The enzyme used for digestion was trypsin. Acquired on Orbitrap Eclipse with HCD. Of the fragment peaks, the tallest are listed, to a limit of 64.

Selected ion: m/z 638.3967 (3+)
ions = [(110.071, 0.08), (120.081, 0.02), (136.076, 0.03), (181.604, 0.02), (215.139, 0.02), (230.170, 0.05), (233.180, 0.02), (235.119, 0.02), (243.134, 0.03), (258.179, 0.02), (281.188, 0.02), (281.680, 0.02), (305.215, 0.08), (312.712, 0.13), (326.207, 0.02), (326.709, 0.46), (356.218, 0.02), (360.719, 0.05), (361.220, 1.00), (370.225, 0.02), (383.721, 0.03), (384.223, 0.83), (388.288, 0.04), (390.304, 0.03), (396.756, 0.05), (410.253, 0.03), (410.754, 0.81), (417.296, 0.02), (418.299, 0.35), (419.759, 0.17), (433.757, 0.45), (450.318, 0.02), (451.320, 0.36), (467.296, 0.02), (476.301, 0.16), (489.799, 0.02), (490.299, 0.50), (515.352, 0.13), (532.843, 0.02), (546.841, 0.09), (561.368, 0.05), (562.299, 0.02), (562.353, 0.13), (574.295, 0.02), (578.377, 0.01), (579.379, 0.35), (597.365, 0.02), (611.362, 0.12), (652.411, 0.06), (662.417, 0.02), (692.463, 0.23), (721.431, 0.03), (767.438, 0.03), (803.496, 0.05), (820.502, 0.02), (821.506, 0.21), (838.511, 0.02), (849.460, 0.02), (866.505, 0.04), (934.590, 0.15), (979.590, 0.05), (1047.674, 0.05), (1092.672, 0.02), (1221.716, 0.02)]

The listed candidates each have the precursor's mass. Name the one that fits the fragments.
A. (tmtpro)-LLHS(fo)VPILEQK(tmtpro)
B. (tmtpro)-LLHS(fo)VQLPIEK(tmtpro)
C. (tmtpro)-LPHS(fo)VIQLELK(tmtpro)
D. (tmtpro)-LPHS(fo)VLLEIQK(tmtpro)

The answer is D, (tmtpro)-LPHS(fo)VLLEIQK(tmtpro).

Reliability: 90%
Marked peaks: 110.07 = H immonium; 215.14 = internal-LE-CO; 235.12 = internal-PH; 243.13 = internal-LE; 281.68 = y2-NH3++; 305.22 = whole tag; 326.71 = b3++; 356.22 = internal-LLE; 384.22 = b4++; 390.30 = a1; 418.30 = b1; 433.76 = b5++; 451.32 = y1; 490.30 = b6++; 515.35 = b2; 546.84 = b7++; 561.37 = y2-H2O; 562.30 = internal-PHS(fo)VL; 562.35 = y2-NH3; 579.38 = y2; 611.36 = b8++; 652.41 = b3; 692.46 = y3; 767.44 = b4; 803.50 = y4-H2O; 821.51 = y4; 838.51 = a5; 866.51 = b5; 934.59 = y5; 979.59 = b6; 1047.67 = y6; 1092.67 = b7; 1221.72 = b8